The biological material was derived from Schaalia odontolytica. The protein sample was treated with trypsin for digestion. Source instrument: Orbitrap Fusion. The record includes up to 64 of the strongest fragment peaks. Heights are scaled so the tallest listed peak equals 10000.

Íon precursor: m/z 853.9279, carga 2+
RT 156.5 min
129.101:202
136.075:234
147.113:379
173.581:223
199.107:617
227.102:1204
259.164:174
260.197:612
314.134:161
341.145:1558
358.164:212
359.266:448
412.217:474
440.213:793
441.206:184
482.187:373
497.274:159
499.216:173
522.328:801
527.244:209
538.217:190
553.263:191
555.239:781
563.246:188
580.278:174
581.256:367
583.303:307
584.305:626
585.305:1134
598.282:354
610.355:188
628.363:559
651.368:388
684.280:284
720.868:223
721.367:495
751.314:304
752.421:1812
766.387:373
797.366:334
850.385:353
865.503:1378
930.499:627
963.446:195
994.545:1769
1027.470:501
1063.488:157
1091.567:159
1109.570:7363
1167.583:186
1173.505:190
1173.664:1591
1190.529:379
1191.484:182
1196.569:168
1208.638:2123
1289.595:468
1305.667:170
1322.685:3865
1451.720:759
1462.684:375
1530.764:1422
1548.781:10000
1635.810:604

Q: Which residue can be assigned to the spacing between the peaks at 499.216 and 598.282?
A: The spacing of 99.066 matches valine (V), whose residue mass is 99.068.

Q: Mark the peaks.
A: 1548.781 -> y13; 1109.570 -> y9; 1322.685 -> y11; 1208.638 -> y10; 752.421 -> y6; 994.545 -> y8; 341.145 -> int(PEN); 1530.764 -> y13-H2O; 865.503 -> y7; 227.102 -> int(PE); 522.328 -> y4; 440.213 -> int(PENV); 555.239 -> int(PENVD); 1451.720 -> y12; 199.107 -> int(PE-CO); 260.197 -> y2; 1635.810 -> y14; 359.266 -> y3; 651.368 -> y5; 147.113 -> y1; 482.187 -> b5-NH3; 581.256 -> b6-NH3; 598.282 -> b6; 684.280 -> int(PENVDE); 136.075 -> imm. Y; 129.101 -> y1-H2O; 580.278 -> b6-H2O; 499.216 -> b5; 1305.667 -> y11-NH3; 314.134 -> int(SPE); 1091.567 -> y9-H2O

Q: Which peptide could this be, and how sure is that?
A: ASPENVDEITEYVIK, 99%

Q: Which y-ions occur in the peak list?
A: y1, y2, y3, y4, y5, y6, y7, y8, y9, y10, y11, y12, y13 and y14.

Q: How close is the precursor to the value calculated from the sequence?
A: The error is +0.1 ppm, given a calculated m/z of 853.9278.

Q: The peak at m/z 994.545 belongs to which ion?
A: The annotation at m/z 994.545 is y8, which stands for the last 8 residues (EITEYVIK), charge 1+.